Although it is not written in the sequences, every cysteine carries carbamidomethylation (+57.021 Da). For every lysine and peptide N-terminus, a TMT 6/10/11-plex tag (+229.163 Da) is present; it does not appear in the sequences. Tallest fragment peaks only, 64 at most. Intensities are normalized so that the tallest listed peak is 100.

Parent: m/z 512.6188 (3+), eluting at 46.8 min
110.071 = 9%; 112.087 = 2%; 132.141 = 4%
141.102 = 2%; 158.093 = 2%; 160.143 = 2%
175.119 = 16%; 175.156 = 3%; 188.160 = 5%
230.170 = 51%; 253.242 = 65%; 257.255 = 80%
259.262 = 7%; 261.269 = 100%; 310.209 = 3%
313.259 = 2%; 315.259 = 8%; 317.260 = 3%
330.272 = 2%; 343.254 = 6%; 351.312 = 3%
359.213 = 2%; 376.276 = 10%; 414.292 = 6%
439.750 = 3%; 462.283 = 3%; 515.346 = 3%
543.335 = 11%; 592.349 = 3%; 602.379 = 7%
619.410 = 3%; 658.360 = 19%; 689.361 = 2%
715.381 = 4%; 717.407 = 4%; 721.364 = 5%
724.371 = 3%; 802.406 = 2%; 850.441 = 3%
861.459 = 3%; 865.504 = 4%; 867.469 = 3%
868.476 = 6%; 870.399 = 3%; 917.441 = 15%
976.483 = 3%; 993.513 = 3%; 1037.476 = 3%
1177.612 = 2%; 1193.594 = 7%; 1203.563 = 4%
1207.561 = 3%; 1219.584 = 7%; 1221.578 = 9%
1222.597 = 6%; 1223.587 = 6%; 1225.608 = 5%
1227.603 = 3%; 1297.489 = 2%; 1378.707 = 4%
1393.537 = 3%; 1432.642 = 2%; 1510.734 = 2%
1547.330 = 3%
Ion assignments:
- 175.119: y1 +R
- 619.410: y3 +SK
- 310.209: y3++
- 439.750: y6++ +GSD
- 993.513: y7 +D
- 1193.594: y9 +AE
- 343.254: b1 +L
- 414.292: b2 +A
- 543.335: b3 +E
- 658.360: b4 +D
- 715.381: b5 +G
- 802.406: b6 +S
- 917.441: b7 +D
- 158.093: y1-NH3
- 602.379: y3-NH3
- 717.407: y4-NH3
- 359.213: y4-NH3++
- 861.459: y6-NH3
- 976.483: y7-NH3
- 315.259: a1
- 112.087: immonium R-NH3
- 230.170: intact tag
Leading candidate: LAEDGSDSKR
Est. probability: 99%
Modified residues: only the fixed ones
Elemental formula: C58[13C]8H112N16[15N]2O23
Bond coverage: 8 of 9
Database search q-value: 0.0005
Measured neutral mass: 1534.835 Da
Order taken from the database: S8-K9

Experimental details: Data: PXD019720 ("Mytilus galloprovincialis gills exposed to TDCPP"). Sample from Mytilus galloprovincialis. Recorded for this sample: run type: fraction series; material: gills; mixed conditions: control, solvent control (acetone) and TDCPP 10 µg/L at 7 and 28 days; extract: high pH reversed-phase peptide fraction; fraction: fraction 3. Protein cleavage by trypsin. Data were collected on LTQ Orbitrap Elite.